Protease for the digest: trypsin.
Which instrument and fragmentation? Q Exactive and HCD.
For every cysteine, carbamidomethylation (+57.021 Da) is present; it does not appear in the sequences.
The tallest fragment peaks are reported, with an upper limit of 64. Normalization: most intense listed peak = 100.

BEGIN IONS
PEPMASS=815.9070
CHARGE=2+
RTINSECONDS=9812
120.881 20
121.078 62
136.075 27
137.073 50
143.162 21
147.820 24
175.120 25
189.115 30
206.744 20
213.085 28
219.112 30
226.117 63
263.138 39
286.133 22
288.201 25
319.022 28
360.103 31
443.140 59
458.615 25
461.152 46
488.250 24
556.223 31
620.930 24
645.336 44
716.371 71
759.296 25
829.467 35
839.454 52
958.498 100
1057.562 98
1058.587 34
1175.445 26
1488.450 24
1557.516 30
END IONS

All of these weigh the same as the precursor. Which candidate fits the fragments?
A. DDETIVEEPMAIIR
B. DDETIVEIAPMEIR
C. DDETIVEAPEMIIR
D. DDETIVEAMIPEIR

Option B: DDETIVEIAPMEIR. b and y ions that find a matching peak: 7 for A, 9 for B, 7 for C and 7 for D.

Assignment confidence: secure, 99%
Peaks accounted for: 175.120: y1 | 288.201: y2 | 360.103: b3 | 443.140: b4-H2O | 461.152: b4 | 556.223: b5-H2O | 645.336: y5 | 716.371: y6 | 829.467: y7 | 958.498: y8 | 1057.562: y9